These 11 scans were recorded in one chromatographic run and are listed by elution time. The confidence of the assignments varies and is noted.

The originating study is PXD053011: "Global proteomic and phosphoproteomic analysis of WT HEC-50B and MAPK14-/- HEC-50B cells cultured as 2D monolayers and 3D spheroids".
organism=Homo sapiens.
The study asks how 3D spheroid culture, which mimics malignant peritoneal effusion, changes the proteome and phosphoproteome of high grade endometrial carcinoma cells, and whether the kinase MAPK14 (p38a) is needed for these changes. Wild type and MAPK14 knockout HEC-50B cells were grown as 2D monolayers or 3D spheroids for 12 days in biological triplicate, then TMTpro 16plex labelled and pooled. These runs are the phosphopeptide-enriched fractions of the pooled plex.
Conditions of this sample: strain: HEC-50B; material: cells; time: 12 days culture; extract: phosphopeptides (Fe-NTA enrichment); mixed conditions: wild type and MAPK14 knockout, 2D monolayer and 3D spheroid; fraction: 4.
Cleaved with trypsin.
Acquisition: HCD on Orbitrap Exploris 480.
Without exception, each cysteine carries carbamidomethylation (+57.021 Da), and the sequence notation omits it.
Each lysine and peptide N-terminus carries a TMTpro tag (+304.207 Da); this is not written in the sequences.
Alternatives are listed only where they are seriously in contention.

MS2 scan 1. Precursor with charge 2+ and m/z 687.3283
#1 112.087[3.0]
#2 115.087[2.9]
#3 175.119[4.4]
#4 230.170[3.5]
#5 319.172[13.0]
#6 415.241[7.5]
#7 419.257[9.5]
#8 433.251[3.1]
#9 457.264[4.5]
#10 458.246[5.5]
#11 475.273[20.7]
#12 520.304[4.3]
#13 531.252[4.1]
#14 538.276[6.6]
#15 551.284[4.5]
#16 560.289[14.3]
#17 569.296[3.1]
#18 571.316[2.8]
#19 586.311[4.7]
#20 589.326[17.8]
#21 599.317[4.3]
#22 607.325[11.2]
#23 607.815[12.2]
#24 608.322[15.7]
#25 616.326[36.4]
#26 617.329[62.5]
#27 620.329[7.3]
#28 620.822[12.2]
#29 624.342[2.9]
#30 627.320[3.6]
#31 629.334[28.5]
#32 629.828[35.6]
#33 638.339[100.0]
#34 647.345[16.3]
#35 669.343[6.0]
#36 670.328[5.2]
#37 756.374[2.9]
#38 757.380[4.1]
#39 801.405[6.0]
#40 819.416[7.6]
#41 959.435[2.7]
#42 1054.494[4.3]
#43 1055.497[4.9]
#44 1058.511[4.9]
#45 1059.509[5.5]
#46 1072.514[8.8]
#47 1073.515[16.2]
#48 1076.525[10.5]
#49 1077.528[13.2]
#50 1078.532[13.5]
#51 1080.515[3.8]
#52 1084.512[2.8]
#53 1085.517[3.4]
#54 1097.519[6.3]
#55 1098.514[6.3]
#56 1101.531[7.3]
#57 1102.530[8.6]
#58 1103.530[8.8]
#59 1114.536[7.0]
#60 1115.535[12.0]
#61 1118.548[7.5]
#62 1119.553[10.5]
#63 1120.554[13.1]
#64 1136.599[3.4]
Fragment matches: 112.087 Imm-R-NH3 | 175.119 y1 | 319.172 y3 | 419.257 b1 | 457.264 y4-H2O | 458.246 y4-NH3 | 475.273 y4 | 520.304 b2 | 551.284 b8-H3PO4++ | 589.326 b3-H3PO4 | 638.339 parent-H3PO4++ | 669.343 y6-H2O | 670.328 y6-NH3 | 756.374 y7-H3PO4 | 801.405 b5-H3PO4
Ranking:
1) NTS[Phospho]PDRGSR [99%]
Share of listed intensity explained: 29% | Bonds covered: 5 of 8 | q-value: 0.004 | Observed mass: 1372.642 Da | Residues whose order the peaks leave open: S3-D5, G7-S8

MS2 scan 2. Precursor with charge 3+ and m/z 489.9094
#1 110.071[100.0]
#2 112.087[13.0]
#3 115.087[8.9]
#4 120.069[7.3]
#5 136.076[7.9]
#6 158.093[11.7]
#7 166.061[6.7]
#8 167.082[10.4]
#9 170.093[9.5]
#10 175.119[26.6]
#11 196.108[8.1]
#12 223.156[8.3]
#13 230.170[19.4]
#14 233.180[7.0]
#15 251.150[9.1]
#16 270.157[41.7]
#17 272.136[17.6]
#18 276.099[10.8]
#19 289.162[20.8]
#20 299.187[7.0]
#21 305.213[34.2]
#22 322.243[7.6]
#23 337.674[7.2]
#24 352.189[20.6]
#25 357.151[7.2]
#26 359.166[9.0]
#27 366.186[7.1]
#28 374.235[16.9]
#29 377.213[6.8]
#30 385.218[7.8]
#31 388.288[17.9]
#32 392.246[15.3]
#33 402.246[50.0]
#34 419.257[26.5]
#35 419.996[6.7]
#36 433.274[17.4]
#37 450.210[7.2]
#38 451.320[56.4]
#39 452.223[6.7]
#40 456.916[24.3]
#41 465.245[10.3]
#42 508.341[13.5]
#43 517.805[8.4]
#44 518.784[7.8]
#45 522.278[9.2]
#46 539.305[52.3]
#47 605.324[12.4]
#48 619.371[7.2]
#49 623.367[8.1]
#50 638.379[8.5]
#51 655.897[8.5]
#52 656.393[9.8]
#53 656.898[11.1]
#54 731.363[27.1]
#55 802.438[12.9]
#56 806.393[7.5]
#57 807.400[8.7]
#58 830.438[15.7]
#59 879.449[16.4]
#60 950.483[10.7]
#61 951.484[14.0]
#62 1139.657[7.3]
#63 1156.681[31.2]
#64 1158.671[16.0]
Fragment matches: 110.071 Imm-H | 112.087 Imm-R-NH3 | 158.093 y1-NH3 | 175.119 y1 | 223.156 int HL-CO | 251.150 int HL | 270.157 y4++ | 272.136 y2-NH3 | 289.162 y2 | 305.213 cleaved tag | 385.218 y3-NH3 | 402.246 y3 | 419.257 b1 | 456.916 parent-H3PO4+++ | 522.278 y4-NH3 | 539.305 y4 | 605.324 b3 | 638.379 y5 | 731.363 b5-H3PO4 | 830.438 b6-H3PO4 | 879.449 y8-H3PO4 | 950.483 y9-H3PO4 | 951.484 y9-H3PO4 iso1
Ranking:
1) NADS[Phospho]GVHLNR picked at isotope +1 [99%]
Share of listed intensity explained: 54% | Bonds covered: 7 of 9 | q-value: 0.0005 | Observed mass: 1466.706 Da (M+1 peak) | Residues whose order the peaks leave open: A2-D3, S4-G5

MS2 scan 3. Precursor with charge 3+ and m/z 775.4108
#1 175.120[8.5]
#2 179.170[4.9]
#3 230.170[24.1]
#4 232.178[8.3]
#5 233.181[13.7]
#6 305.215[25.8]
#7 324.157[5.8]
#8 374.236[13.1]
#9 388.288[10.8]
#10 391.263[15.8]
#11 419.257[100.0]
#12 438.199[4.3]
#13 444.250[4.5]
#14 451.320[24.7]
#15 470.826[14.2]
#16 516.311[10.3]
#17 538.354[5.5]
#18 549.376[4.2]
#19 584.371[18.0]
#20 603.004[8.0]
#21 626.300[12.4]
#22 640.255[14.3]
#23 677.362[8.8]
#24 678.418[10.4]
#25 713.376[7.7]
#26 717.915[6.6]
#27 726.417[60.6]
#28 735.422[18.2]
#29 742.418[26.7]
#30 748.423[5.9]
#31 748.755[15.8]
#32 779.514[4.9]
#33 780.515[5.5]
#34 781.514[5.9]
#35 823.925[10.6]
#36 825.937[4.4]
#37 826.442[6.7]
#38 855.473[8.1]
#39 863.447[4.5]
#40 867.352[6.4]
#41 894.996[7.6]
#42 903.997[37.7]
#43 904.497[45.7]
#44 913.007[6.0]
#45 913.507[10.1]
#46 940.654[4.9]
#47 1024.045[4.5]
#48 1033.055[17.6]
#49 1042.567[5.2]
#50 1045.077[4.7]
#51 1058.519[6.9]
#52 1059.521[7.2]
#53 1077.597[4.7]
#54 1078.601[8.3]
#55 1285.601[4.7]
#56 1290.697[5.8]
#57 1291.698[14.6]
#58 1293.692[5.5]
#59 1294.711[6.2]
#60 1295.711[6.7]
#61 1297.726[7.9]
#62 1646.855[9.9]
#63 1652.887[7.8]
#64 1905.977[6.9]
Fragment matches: 305.215 cleaved tag | 324.157 int PPE | 391.263 a1 | 419.257 b1 | 438.199 int PPEN | 451.320 y1 | 470.826 y3++ | 516.311 b2 | 584.371 y6-H3PO4++ | 640.255 int PPENSD | 742.418 b4 | 855.473 y11-H3PO4++ | 903.997 y12-H3PO4++ | 904.497 y12-H3PO4++ iso1 | 940.654 y3 | 1058.519 b7 | 1059.521 b7 iso1 | 1285.601 b10-H3PO4
Ranking:
1) NPPENSDS[Phospho]GTGKK picked at isotope +1 [45%]
2) NPPENSDSGT[Phospho]GKK picked at isotope +1 [25%]
3) none of these [30%]
Observed mass: 2323.211 Da (M+1 peak)

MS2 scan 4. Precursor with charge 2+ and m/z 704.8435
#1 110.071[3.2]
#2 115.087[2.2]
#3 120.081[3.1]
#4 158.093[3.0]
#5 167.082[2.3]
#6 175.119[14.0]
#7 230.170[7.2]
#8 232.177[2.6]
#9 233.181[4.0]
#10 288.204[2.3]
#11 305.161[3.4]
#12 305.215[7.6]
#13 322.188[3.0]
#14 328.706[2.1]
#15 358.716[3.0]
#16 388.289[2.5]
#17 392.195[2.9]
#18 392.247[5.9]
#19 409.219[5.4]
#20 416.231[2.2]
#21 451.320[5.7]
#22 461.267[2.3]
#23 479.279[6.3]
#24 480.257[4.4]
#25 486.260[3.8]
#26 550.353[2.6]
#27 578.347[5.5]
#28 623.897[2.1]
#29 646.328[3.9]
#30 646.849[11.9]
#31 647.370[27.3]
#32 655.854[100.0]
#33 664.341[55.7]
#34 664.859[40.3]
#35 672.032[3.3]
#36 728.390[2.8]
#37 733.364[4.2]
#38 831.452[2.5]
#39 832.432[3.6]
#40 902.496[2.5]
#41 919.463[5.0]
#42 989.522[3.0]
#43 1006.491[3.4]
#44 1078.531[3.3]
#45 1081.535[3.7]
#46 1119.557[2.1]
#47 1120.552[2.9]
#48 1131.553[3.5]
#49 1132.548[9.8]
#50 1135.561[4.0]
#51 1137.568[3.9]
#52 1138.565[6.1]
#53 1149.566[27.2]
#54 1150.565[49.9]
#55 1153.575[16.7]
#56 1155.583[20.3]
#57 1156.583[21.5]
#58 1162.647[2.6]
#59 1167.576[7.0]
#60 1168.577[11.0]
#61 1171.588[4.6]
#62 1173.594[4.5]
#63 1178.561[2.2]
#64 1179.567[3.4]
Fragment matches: 120.081 Imm-F | 158.093 y1-NH3 | 175.119 y1 | 305.161 y2-NH3 | 305.215 cleaved tag | 322.188 y2 | 392.195 y3-NH3 | 392.247 b1 | 409.219 y3 | 461.267 b2-H2O | 479.279 b2 | 480.257 y4 | 550.353 a3 | 578.347 b3 | 646.328 y6-H2O | 647.370 b4-H3PO4 | 655.854 parent-H3PO4++ | 664.341 y6 | 733.364 y7-H3PO4 | 831.452 b6-H3PO4 | 832.432 y8-H3PO4 | 902.496 b7-H3PO4 | 919.463 y9-H3PO4 | 989.522 b8-H3PO4
Ranking:
1) SSVS[Phospho]PSASFR [99%]
Share of listed intensity explained: 47% | Bonds covered: 8 of 9 | Observed mass: 1407.672 Da | Residues whose order the peaks leave open: P5-S6

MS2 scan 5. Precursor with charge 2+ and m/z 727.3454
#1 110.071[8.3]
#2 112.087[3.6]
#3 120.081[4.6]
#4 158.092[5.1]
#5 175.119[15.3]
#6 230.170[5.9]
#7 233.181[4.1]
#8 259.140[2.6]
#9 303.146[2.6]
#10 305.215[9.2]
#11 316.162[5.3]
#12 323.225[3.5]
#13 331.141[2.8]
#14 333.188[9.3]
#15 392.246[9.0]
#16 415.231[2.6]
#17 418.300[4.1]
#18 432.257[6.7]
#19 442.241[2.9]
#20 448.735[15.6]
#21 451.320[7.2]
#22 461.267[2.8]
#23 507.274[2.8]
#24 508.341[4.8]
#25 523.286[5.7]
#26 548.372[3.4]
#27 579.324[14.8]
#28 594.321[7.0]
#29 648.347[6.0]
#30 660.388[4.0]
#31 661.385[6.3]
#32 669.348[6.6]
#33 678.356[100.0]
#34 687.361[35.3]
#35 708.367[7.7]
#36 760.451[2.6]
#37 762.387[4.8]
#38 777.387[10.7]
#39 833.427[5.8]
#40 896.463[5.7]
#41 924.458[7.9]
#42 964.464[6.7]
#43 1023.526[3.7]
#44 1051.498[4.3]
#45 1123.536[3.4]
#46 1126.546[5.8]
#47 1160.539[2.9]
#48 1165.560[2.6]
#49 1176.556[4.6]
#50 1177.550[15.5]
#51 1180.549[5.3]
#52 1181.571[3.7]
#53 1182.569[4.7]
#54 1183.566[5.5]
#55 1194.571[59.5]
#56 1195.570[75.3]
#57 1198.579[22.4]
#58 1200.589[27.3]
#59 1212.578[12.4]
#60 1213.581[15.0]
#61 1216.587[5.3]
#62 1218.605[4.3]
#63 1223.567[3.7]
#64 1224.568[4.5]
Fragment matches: 112.087 Imm-R-NH3 | 120.081 Imm-F | 158.092 y1-NH3 | 175.119 y1 | 259.140 y2-NH3 | 305.215 cleaved tag | 316.162 y3-NH3 | 333.188 y3 | 392.246 b1 | 415.231 y4-NH3 | 432.257 y4 | 523.286 b2 | 579.324 y5 | 594.321 b3 | 648.347 y6-H3PO4 | 678.356 parent-H3PO4++ | 708.367 b4 | 762.387 y7-H3PO4 | 777.387 b5-H3PO4 | 833.427 y8-H3PO4 | 924.458 b6-H3PO4 | 964.464 y9-H3PO4 | 1023.526 b7-H3PO4
Ranking:
1) SMANS[Phospho]FVGTR [99%]
Share of listed intensity explained: 38% | Bonds covered: 8 of 9 | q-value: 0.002 | Observed mass: 1452.676 Da | Residues whose order the peaks leave open: G8-T9

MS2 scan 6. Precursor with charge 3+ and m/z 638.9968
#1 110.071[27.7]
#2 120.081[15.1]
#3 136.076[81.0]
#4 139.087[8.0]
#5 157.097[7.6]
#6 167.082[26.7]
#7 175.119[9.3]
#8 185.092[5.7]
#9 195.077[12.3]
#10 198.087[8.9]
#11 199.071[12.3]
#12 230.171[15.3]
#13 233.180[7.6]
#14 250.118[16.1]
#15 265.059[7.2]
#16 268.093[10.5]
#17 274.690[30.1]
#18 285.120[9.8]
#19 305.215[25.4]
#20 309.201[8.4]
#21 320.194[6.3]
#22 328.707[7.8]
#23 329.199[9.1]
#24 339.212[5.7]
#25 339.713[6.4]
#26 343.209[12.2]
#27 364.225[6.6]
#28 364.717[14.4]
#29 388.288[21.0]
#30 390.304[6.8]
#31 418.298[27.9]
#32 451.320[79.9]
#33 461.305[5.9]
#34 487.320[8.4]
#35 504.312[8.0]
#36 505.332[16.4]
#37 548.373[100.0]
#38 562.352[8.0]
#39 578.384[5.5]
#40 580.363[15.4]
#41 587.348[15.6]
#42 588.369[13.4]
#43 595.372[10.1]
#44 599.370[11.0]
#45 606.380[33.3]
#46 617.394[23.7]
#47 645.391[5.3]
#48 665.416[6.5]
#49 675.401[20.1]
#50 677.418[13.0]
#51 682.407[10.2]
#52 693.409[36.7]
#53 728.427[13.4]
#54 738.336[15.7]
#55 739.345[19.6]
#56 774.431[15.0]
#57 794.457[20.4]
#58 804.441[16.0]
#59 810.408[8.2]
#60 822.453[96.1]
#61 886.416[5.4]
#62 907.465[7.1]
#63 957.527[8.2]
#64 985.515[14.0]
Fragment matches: 136.076 Imm-Y | 265.059 int S[Phospho]P | 274.690 y2++ | 305.215 cleaved tag | 309.201 y3-H3PO4++ | 390.304 a1 | 418.298 b1 | 451.320 y1 | 487.320 b2-H2O | 505.332 b2 | 548.373 y2 | 578.384 a3 | 588.369 b3-H2O | 606.380 b3 | 617.394 y3-H3PO4 | 665.416 a4 | 675.401 b4-H2O | 693.409 b4 | 794.457 a5 | 804.441 b5-H2O | 822.453 b5 | 957.527 a6 | 985.515 b6
Ranking:
1) LSTSEYSQS[Phospho]PK [99%]
Share of listed intensity explained: 59% | Bonds covered: 8 of 10 | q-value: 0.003 | Observed mass: 1913.969 Da | Residues whose order the peaks leave open: S7-S9

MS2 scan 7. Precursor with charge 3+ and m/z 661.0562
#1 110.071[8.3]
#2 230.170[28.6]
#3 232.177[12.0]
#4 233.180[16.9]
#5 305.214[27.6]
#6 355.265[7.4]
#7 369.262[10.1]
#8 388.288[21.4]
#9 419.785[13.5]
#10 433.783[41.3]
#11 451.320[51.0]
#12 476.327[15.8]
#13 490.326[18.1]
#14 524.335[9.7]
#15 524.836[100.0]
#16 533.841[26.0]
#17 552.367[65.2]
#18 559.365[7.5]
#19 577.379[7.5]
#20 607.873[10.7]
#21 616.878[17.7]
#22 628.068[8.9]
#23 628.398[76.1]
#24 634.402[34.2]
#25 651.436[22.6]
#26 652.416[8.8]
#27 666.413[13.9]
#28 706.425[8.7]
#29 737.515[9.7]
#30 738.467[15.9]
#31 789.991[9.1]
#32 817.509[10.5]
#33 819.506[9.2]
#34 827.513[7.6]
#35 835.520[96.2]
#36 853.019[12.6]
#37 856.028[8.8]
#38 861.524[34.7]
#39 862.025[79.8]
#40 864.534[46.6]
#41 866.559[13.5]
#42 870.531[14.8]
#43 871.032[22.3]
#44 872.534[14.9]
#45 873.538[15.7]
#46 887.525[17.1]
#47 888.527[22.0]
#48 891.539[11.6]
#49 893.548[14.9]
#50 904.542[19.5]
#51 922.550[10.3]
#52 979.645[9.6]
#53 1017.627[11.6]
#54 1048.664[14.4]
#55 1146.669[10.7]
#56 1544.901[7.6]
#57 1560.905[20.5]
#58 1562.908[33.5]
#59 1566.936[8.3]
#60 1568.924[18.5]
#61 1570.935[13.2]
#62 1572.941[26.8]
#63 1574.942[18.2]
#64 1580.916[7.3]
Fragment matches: 305.214 cleaved tag | 369.262 b1++ | 433.783 b2++ | 451.320 y1 | 490.326 b3++ | 524.836 b4-H3PO4++ | 552.367 y2 | 616.878 b6-H3PO4++ | 628.398 parent-H3PO4+++ | 651.436 y3 | 666.413 b7-H3PO4++ | 737.515 b1 | 738.467 y4 | 817.509 y5-H2O | 835.520 y5 | 866.559 b2 | 904.542 y6-H3PO4 | 979.645 b3 | 1017.627 y7-H3PO4 | 1048.664 b4-H3PO4 | 1146.669 y8-H3PO4
Ranking:
1) KEIS[Phospho]PSVTK [99%]
Share of listed intensity explained: 47% | Bonds covered: 8 of 8 | Observed mass: 1980.147 Da | Residues whose order the peaks leave open: none

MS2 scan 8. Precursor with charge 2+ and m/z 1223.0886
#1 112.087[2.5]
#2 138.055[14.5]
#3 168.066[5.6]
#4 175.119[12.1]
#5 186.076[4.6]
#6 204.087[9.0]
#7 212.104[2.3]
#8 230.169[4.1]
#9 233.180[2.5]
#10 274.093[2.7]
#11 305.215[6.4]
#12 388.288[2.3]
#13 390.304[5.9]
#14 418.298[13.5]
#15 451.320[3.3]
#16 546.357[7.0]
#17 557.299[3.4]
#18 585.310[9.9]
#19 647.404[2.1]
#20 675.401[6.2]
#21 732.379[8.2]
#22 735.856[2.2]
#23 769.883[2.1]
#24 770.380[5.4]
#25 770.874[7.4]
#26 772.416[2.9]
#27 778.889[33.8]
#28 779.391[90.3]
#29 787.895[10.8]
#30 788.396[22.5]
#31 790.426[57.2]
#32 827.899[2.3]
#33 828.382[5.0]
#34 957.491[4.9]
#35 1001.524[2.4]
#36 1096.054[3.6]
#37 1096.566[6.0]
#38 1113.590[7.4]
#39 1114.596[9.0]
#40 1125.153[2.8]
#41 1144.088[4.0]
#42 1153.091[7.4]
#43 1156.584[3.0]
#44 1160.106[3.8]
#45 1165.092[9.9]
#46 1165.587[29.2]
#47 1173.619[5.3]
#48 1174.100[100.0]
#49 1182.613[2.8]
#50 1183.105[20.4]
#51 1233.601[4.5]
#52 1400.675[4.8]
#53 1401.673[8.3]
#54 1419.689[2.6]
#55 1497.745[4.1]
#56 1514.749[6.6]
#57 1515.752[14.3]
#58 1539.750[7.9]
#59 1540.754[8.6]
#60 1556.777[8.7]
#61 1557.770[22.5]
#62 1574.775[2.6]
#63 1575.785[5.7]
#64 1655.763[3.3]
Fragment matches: 112.087 Imm-R-NH3 | 175.119 y1 | 305.215 cleaved tag | 390.304 a1 | 418.298 b1 | 546.357 b2 | 557.299 y9++ | 585.310 y5 | 647.404 a3 | 675.401 b3 | 732.379 y6 | 772.416 b4-H2O | 778.889 y13-H3PO4++ | 779.391 y13-H3PO4++ iso1 | 790.426 b4 | 1001.524 b6 | 1096.566 y9-NH3 | 1113.590 y9 | 1114.596 y9 iso1 | 1182.613 y10-H3PO4 | 1233.601 b8-H3PO4 | 1556.777 y13-H3PO4 | 1557.770 y13-H3PO4 iso1
Ranking:
1) LQEDPNYS[Phospho]PQRFPNAQR picked at isotope +1 [99%]
Share of listed intensity explained: 47% | Bonds covered: 9 of 16 | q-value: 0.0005 | Observed mass: 2444.163 Da (M+1 peak) | Residues whose order the peaks leave open: P5-N6, Y7-S8, P9-R11, P13-Q16

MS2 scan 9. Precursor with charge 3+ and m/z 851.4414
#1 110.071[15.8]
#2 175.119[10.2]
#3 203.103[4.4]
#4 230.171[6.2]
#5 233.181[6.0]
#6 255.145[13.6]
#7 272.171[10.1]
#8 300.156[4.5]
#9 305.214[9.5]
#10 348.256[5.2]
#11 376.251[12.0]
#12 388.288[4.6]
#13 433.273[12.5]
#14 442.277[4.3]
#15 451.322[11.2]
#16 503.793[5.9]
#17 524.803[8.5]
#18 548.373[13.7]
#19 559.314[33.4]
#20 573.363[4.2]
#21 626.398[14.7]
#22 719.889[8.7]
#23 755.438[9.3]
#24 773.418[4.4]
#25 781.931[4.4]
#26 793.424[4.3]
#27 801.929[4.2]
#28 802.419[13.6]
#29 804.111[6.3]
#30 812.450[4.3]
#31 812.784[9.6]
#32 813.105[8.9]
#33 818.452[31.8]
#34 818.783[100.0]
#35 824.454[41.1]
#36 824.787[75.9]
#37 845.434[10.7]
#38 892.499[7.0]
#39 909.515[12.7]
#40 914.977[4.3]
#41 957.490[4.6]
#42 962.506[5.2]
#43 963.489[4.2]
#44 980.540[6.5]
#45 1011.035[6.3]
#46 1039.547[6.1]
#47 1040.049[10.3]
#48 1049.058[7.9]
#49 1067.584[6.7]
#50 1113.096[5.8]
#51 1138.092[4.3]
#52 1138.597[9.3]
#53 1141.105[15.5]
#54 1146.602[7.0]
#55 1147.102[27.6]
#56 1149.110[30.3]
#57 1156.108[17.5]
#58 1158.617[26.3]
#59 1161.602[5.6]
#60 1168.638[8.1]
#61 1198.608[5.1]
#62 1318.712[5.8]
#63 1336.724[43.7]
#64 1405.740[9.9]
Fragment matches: 110.071 Imm-H | 175.119 y1 | 255.145 y2-NH3 | 272.171 y2 | 305.214 cleaved tag | 348.256 a1 | 376.251 b1 | 433.273 b2 | 442.277 y4 | 524.803 b8++ | 559.314 b9-H3PO4++ | 626.398 y6 | 755.438 b6 | 818.452 parent-H3PO4+++ | 818.783 parent-H3PO4+++ iso1 | 845.434 parent-NH3+++ | 892.499 b7 | 909.515 y9 | 962.506 y20-H3PO4++ | 1011.035 y21-H3PO4++ | 1039.547 y22-H3PO4++ | 1040.049 y22-H3PO4++ iso1 | 1067.584 y11 | 1168.638 y12 | 1318.712 y14-H2O | 1336.724 y14 | 1405.740 y15-H3PO4
Ranking:
1) AGPPGAHRS[Phospho]PATSAGPELAGLPR picked at isotope +1 [99%]
Share of listed intensity explained: 50% | Bonds covered: 13 of 22 | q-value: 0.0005 | Observed mass: 2551.302 Da (M+1 peak) | Residues whose order the peaks leave open: P3-A6, P10-A11, S13-A14, G15-E17, L18-A19, G20-L21

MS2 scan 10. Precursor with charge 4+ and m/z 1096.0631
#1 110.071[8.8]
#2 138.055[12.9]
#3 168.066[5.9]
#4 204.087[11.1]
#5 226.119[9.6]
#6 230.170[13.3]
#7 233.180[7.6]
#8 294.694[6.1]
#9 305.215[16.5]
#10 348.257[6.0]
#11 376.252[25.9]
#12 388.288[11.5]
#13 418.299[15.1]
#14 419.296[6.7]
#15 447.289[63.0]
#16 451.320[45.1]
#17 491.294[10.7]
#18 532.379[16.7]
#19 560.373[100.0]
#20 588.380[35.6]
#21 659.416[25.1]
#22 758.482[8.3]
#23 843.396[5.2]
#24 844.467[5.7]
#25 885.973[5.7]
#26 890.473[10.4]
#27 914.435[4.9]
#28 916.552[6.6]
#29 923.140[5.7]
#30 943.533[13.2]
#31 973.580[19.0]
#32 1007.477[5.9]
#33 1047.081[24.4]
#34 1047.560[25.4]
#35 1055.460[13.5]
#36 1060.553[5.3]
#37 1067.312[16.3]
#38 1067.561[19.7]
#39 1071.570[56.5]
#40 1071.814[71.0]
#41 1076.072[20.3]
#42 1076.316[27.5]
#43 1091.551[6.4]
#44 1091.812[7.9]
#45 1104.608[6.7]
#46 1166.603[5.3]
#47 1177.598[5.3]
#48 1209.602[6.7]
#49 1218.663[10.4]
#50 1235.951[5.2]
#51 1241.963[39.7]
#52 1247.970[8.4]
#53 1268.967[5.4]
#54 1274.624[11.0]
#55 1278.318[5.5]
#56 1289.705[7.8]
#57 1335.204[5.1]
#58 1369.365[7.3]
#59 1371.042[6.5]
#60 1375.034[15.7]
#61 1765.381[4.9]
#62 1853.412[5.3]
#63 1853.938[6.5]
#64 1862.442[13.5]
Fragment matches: 110.071 Imm-H | 294.694 y2++ | 305.215 cleaved tag | 348.257 a1 | 376.252 b1 | 419.296 a2 | 447.289 b2 | 451.320 y1 | 532.379 a3 | 560.373 b3 | 588.380 y2 | 659.416 y3 | 758.482 y4 | 885.973 b13++ | 916.552 y6 | 973.580 y7 | 1091.551 parent-NH3++++ | 1104.608 y8 | 1218.663 y9 | 1289.705 y10 | 1853.412 y31-H2O++
Ranking:
1) AAIPPPVYEEQDRPRS[Phospho]PTGPSNSFLANMGGTVAHK picked at isotope +1 [55%]
2) AAIPPPVYEEQDRPRSPTGPS[Phospho]NSFLANMGGTVAHK picked at isotope +1 [15%]
3) AAIPPPVYEEQDRPRSPTGPSNS[Phospho]FLANMGGTVAHK picked at isotope +1 [10%]
4) AAIPPPVYEEQDRPRSPT[Phospho]GPSNSFLANMGGTVAHK picked at isotope +1 [5%]
5) none of these [15%]
Observed mass: 4380.223 Da (M+1 peak)

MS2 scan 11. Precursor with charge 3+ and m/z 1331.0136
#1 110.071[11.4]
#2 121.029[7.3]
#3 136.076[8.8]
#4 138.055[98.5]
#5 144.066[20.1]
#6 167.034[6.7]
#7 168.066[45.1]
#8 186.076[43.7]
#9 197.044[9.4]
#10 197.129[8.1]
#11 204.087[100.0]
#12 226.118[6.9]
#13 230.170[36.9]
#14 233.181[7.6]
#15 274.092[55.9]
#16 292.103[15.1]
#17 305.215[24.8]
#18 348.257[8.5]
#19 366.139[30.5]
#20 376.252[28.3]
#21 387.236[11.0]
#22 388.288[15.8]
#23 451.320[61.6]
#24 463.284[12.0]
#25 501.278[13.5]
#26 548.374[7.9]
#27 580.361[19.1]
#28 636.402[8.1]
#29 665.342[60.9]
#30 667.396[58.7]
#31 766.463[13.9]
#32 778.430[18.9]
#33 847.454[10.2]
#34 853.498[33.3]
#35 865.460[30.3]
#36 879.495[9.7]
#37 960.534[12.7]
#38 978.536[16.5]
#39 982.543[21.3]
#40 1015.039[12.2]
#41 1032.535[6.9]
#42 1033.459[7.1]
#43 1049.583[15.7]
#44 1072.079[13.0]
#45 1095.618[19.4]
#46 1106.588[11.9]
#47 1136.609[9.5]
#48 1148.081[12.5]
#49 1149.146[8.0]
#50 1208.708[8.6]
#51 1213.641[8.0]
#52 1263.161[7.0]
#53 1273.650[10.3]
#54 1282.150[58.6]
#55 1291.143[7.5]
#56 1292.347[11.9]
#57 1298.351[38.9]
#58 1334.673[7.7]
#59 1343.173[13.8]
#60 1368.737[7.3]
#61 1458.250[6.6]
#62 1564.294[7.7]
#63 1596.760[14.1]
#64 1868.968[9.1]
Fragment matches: 305.215 cleaved tag | 348.257 a1 | 376.252 b1 | 451.320 y1 | 463.284 b2 | 580.361 y2 | 665.342 b4 | 667.396 y3 | 766.463 y4 | 778.430 b5 | 847.454 b6-H2O | 853.498 y5 | 865.460 b6 | 960.534 b7-H2O | 978.536 b7 | 982.543 y6 | 1015.039 b14++ | 1049.583 b8 | 1095.618 y7 | 1136.609 b9 | 1149.146 y15-H3PO4++ | 1208.708 y8 | 1298.351 parent-H3PO4+++ | 1334.673 b11-H2O | 1343.173 b20-H3PO4++ | 1368.737 y9 | 1458.250 y21-H3PO4++ | 1564.294 b24-H3PO4++ | 1596.760 b13
Ranking:
1) ASSDLSIASSEEDKLS[Phospho]QN[Deamidated]ACILESVSEK [45%]
2) ASSDLSIASSEEDKLS[Phospho]QNACILESVSEK picked at isotope +1 [25%]
3) ASSDLSIASSEEDKLS[Phospho]Q[Deamidated]NACILESVSEK [15%]
Observed mass: 3990.019 Da